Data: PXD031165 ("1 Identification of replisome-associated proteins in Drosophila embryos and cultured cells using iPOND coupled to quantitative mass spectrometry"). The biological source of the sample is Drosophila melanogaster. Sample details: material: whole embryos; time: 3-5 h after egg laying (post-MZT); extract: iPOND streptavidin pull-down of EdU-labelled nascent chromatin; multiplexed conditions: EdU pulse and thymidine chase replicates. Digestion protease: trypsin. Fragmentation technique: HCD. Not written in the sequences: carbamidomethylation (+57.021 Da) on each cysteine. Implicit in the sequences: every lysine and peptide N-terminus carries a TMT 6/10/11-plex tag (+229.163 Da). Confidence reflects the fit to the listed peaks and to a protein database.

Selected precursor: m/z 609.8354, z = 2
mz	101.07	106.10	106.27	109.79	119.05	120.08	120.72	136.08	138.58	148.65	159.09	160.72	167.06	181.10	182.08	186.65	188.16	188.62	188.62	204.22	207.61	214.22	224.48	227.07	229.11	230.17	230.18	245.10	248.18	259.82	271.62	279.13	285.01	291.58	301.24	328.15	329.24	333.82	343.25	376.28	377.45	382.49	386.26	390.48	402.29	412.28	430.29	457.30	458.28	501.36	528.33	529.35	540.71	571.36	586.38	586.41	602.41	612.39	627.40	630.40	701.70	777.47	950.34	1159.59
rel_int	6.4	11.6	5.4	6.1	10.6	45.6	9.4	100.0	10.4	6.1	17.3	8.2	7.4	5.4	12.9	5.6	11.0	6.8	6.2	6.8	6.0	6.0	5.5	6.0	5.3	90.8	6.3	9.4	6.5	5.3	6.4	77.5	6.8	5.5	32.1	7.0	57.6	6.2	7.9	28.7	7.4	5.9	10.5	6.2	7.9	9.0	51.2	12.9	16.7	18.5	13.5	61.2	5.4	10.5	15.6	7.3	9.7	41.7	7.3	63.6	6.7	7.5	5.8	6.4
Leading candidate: VTVTFYPY (secure)
PTMs: only the fixed ones | Formula: C58[13C]4H88N9[15N]O15 | Theoretical neutral mass: 1217.6535 Da | Matched intensity: 63% | Bonds covered: 7 of 7 | Specificity: one end was not made by the enzyme
Peaks accounted for:
136.08 → immonium Y
230.17 → whole tag
279.13 → y2
630.40 → b4
529.35 → b3
329.24 → b1
430.29 → b2
120.08 → immonium F
612.39 → b4-H2O
301.24 → a1
501.36 → a3
182.08 → y1
602.41 → a4
412.28 → b2-H2O
402.29 → a2
777.47 → b5